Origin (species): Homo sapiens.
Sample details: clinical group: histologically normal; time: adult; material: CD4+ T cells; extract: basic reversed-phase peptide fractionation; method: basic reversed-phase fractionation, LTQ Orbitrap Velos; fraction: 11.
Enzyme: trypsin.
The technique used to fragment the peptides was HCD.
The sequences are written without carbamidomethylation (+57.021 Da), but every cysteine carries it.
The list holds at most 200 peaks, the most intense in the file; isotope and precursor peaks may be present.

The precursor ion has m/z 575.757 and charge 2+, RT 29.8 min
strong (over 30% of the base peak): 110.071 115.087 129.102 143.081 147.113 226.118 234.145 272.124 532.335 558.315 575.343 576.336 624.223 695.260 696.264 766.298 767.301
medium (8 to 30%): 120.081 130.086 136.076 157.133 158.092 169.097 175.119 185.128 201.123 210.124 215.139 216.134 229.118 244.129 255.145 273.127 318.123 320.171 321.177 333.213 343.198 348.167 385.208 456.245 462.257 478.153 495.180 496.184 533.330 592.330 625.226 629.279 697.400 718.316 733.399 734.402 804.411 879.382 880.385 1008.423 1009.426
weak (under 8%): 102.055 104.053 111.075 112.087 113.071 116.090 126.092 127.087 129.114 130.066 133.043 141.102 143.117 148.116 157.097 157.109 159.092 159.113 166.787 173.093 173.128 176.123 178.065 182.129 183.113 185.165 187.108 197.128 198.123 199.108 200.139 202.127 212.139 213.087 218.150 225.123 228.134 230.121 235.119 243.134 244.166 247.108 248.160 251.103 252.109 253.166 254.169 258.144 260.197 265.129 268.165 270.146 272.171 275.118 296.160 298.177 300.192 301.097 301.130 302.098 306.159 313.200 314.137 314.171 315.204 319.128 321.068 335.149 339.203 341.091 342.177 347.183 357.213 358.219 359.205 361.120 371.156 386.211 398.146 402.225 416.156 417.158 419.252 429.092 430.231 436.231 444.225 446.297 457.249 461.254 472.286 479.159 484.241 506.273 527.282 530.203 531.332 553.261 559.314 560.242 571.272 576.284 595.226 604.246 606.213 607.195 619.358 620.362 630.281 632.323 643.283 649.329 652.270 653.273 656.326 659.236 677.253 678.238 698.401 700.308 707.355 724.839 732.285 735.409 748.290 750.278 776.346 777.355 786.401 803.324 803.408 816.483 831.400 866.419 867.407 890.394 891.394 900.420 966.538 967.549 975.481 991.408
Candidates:
* [Carbamyl]-VELAAECCR 0.99
Elemental formula: C44H75N15O17S2
Share of listed intensity explained: 43%
Bonds covered: 8 of 8
Organism: Homo sapiens
Assignments: 102.055 -> imm E, 112.087 -> imm R-NH3, 115.087 -> a1, 116.090 -> a1+i, 129.114 -> imm R, 133.043 -> imm C(cam), 143.081 -> b1, 157.109 -> y1-H2O, 157.133 -> internal-LA-CO, 158.092 -> y1-NH3, 175.119 -> y1, 176.123 -> y1+i, 185.128 -> internal-LA, 215.139 -> internal-EL-CO, 225.123 -> internal-EL-H2O, 243.134 -> internal-EL, 244.129 -> a2, 272.124 -> b2, 273.127 -> b2+i, 296.160 -> internal-ELA-H2O, 314.171 -> internal-ELA, 318.123 -> y2-NH3, 319.128 -> y2-NH3+i, 321.068 -> internal-CC, 335.149 -> y2, 357.213 -> a3, 358.219 -> a3+i, 361.120 -> internal-AEC, 385.208 -> b3, 386.211 -> b3+i, 456.245 -> b4, 457.249 -> b4+i, 478.153 -> y3-NH3, 479.159 -> y3-NH3+i, 495.180 -> y3, 496.184 -> y3+i, 527.282 -> b5, 606.213 -> y4-H2O, 607.195 -> y4-NH3, 624.223 -> y4, 625.226 -> y4+i, 656.326 -> b6, 677.253 -> y5-H2O, 678.238 -> y5-NH3, 695.260 -> y5, 696.264 -> y5+i, 748.290 -> y6-H2O, 766.298 -> y6, 767.301 -> y6+i, 879.382 -> y7, 880.385 -> y7+i, 1008.423 -> y8, 1009.426 -> y8+i